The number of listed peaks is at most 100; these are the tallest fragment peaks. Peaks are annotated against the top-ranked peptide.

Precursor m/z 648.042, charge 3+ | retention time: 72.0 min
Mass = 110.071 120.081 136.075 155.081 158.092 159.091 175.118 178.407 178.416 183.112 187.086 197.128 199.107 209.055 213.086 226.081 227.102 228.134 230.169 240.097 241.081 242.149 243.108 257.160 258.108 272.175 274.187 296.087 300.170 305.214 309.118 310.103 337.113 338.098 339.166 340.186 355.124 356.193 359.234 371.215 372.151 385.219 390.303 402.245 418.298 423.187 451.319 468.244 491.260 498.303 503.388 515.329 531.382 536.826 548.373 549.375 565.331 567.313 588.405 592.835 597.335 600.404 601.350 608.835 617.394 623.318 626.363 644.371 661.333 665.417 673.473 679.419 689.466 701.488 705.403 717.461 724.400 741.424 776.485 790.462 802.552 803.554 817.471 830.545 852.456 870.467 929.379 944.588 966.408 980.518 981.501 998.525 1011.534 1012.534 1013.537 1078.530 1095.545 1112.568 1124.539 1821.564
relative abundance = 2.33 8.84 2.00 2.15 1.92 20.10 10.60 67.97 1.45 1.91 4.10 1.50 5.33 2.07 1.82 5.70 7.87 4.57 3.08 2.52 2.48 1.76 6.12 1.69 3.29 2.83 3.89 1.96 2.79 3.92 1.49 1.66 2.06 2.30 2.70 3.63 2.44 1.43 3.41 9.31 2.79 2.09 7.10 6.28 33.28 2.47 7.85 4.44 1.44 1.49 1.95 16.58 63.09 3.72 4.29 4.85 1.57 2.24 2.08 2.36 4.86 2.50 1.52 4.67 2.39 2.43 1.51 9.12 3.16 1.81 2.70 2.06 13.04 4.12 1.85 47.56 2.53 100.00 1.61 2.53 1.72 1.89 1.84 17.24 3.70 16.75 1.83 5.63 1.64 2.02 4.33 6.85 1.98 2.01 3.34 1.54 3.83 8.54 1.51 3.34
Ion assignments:
175.118: y1 +R
274.187: y2 +V
402.245: y3 +Q
515.329: y4 +I
644.371: y5 +E
741.424: y6 +P
371.215: y6^2
870.467: y7 +E
998.525: y8 +Q
1112.568: y9 +N
418.298: b1 +[+304.2071]-I
531.382: b2 +L
717.461: b3 +W
830.545: b4 +L
944.588: b5 +N
158.092: y1-NH3
257.160: y2-NH3
385.219: y3-NH3
498.303: y4-NH3
626.363: y5-H2O
724.400: y6-NH3
852.456: y7-H2O
980.518: y8-H2O
981.501: y8-NH3
1095.545: y9-NH3
390.303: a1
503.388: a2
689.466: a3
802.552: a4
199.107: int EP-CO
227.102: int EP
228.134: int LN
240.097: int QE-H2O
242.149: int IQ
243.108: int NQ
258.108: int QE
272.175: int LW-CO
300.170: int LW
340.186: int PEI
356.193: int LNQ
372.151: int NQE
468.244: int PEIQ
567.313: int PEIQV
159.091: immonium W
305.214: whole tag
Potential peptides:
1) [+304.2071]-ILWLNQEPEIQVR, probability 99%
Mods: a TMTpro tag on the N-terminus
Calculated monoisotopic mass: 1941.1008 Da
Matched intensity: 69%
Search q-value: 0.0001
Species: Homo sapiens
Observed mass: 1941.104 Da
Residues whose order the peaks leave open: none

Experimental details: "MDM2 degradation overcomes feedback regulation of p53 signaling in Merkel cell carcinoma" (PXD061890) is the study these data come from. The sample was taken from Homo sapiens. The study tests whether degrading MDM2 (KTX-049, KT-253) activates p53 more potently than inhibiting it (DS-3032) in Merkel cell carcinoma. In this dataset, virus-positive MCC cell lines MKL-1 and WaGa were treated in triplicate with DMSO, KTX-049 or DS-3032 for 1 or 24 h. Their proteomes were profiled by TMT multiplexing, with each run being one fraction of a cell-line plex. The peptides result from digestion with trypsin. Measured on Orbitrap Fusion Lumos (HCD).